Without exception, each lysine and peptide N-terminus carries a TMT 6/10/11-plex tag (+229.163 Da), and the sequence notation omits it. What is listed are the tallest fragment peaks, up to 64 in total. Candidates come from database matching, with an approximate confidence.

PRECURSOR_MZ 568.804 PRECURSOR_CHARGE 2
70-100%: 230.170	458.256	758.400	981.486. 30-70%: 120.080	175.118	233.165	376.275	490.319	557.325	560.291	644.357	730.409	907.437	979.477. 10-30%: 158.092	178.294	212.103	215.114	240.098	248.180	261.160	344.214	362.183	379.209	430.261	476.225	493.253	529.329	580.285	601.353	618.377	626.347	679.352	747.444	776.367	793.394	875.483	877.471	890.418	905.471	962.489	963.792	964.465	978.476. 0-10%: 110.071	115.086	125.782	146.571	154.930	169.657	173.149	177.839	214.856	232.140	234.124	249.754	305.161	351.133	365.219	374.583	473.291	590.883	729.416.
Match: NNVSNFGR
Assignment confidence: secure
Protein: Clathrin heavy chain (CLTC, A0A8C0MFZ6); Position in protein: 1219-1226; Observed mass: 1135.593 Da; Peptide ends: one end was not made by the enzyme
Annotation: 230.170 = whole tag | 758.400 = b5 | 458.256 = b2 | 120.080 = F immonium | 175.118 = y1 | 560.291 = prec-NH3 2+ | 730.409 = a5 | 644.357 = b4 | 557.325 = b3 | 158.092 = y1-NH3 | 580.285 = y5 | 344.214 = b1 | 793.394 = y7 | 529.329 = a3 | 362.183 = y3-NH3 | 679.352 = y6 | 905.471 = b6 | 626.347 = b4-H2O | 215.114 = y2-NH3 | 476.225 = y4-NH3 | 877.471 = a6 | 962.489 = b7 | 379.209 = y3 | 430.261 = a2 | 776.367 = y7-NH3 | 493.253 = y4 | 232.140 = y2

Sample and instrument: The material is from Canis lupus familiaris. Recorded for this sample: strain: MDCK-II. Proteins were digested with trypsin. Instrument used: Orbitrap Fusion Lumos.